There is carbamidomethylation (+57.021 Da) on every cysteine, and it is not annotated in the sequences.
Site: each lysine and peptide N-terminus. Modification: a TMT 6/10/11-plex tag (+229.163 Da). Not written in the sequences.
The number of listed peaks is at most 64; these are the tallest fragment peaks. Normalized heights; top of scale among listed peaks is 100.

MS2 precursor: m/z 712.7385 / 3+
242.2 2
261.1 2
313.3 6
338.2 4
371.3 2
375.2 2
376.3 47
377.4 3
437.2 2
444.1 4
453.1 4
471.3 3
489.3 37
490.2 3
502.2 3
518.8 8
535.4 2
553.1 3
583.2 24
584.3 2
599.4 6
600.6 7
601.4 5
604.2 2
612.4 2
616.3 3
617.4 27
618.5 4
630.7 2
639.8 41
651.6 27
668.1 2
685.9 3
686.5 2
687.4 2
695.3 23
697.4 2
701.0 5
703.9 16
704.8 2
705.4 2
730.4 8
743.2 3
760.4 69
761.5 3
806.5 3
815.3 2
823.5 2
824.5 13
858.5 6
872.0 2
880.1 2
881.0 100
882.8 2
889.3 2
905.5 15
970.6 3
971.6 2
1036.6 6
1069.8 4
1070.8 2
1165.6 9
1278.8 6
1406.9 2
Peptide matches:
1) TSDATTVMELQLQLK 99%
Calculated monoisotopic mass: 2135.1914 Da; Bond coverage: 10 of 14; Source protein: Translation initiation factor eIF2B subunit alpha (PAPYR_1308, A0ABQ8USM2); Taxon: Paratrimastix pyriformis; Precursor neutral mass: 2135.194 Da; Order not fixed by the main ion series: T1-T5
Fragment assignments:
- y_1+, 376.3
- y_1+ 13C, 377.4
- y_2-H2O+, 471.3
- y_2+, 489.3
- y_2+ 13C, 490.2
- b_8++, 518.8
- b_9++, 583.2
- y_3-H2O+, 599.4
- y_8++, 616.3
- y_3+, 617.4
- y_3+ 13C, 618.5
- b_10++, 639.8
- b_11++, 703.9
- b_5+, 705.4
- y_4+, 730.4
- b_12++, 760.4
- b_6+, 806.5
- b_13++, 824.5
- y_5+, 858.5
- b_14++, 881.0
- b_7+, 905.5
- b_8+, 1036.6
- b_9+, 1165.6
- b_10+, 1278.8

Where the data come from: Sample from Paratrimastix pyriformis. Conditions of this sample: material: cells; tmt channels: differential centrifugation subcellular fractions (LOPIT). enzyme=trypsin. Measured on Orbitrap Fusion (CID). Fragment masses are of low resolution, good to about 0.5 m/z.